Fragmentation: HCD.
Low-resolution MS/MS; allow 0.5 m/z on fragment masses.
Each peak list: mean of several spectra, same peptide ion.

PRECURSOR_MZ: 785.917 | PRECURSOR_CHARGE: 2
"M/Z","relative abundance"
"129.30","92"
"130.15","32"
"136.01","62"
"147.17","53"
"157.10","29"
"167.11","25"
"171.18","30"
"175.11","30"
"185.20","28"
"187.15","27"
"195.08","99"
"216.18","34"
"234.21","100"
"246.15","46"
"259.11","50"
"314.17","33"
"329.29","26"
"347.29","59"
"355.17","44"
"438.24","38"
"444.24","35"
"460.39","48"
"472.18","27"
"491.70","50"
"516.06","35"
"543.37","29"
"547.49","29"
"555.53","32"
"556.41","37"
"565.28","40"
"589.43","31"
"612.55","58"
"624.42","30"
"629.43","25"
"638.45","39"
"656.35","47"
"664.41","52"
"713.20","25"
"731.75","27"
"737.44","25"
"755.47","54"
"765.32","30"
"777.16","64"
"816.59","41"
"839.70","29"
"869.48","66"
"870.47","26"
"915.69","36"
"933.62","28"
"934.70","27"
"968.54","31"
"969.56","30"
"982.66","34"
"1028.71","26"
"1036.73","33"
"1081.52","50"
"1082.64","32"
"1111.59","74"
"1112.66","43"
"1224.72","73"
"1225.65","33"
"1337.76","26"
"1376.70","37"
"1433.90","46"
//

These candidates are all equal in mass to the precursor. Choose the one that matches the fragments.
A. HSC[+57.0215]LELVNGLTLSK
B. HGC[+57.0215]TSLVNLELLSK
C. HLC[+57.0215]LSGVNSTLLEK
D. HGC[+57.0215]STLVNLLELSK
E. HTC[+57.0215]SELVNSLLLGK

HGC[+57.0215]TSLVNLELLSK, choice B. How many b and y ions match? 9 for A, 24 for B, 4 for C, 22 for D and 5 for E.

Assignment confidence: 0.99
Peak labels: y1 at 147.17, y2 at 234.21, y3 at 347.29, y4 at 460.39, y5 at 589.43, y7 at 816.59, y8 at 915.69, y9 at 1028.71, y12 at 1376.70, y13 at 1433.90, b2 at 195.08, b3 at 355.17, b5 at 543.37, b6 at 656.35, b7 at 755.47, b8 at 869.48, b9 at 982.66, b10 at 1111.59, b10²⁺ at 556.41, b11 at 1224.72, b12 at 1337.76, b13²⁺ at 713.20, y3-H2O at 329.29, b4-H2O at 438.24, b7-H2O at 737.44, b10-H2O²⁺ at 547.49, a2 at 167.11, precursor-H2O²⁺ at 777.16, b8 iso1 at 870.47, b10 iso1 at 1112.66, b11 iso1 at 1225.65